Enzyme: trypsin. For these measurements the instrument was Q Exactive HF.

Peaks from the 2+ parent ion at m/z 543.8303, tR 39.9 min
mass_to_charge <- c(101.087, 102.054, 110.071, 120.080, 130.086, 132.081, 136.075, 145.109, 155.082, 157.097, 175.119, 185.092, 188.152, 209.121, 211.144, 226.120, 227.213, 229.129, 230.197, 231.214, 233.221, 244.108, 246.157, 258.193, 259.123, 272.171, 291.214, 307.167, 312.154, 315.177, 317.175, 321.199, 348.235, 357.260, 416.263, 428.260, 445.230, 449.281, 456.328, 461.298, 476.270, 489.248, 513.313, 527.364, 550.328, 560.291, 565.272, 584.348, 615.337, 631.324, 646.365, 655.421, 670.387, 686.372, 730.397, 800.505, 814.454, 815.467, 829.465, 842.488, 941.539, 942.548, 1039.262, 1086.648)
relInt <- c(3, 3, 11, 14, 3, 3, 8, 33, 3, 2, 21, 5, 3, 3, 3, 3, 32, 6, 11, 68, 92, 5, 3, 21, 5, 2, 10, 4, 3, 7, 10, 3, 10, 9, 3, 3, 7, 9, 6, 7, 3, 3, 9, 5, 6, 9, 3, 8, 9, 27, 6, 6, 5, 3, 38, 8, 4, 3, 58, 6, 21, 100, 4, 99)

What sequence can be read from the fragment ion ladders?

With a charge of 2+, the precursor at m/z 543.8303 amounts to 1085.646 Da as a neutral molecule.

From a start of water plus a proton (19.018), the y ions read from the C-terminal end:
y1 175.119: +156.101 = R
y2 246.157: +71.038 = A
y? 560.291: +314.134 = a mass that would fit Q + W
y? 631.324: +71.033 = A
y? 730.397: +99.073 = V
y? 829.465: +99.068 = V
Subtract the last y ion from the whole peptide (MH+): 257.19 = L/I with the terminal +144.10

For the b series, read from the N-terminus and start from a proton (1.007):
b1 258.193: +257.186 = L/I with the terminal +144.10
b2 357.260: +99.067 = V
b3 456.328: +99.068 = V
b4 527.364: +71.036 = A
b? 655.421: +128.057 = a mass that would fit Q, or A + G
From the final b ion to the whole peptide (MH+ minus water): 413.22 = a gap that this step does not resolve

The complement of y 246.157 lies 186.08 from b 655.421: W

The steps fix (+144.10)-LVVA<gap 128.057>WAR, where a mass stands for residues that they leave open. Read L as L or I.

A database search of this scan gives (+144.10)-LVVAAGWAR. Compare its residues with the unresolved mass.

- AG: calculated 128.059, observed 128.057
Total: 1085.647 Da calculated, 1085.646 Da from the precursor.

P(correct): 99%
Fragment assignments: 1086.648 [prec]; 829.465 [y8]; 730.397 [y7]; 145.109 [intact tag]; 631.324 [y6]; 175.119 [y1]; 258.193 [b1]; 230.197 [a1]; 357.260 [b2]; 560.291 [y5]; 456.328 [b3]; 655.421 [b6]; 229.129 [y2-NH3]; 527.364 [b4]; 246.157 [y2]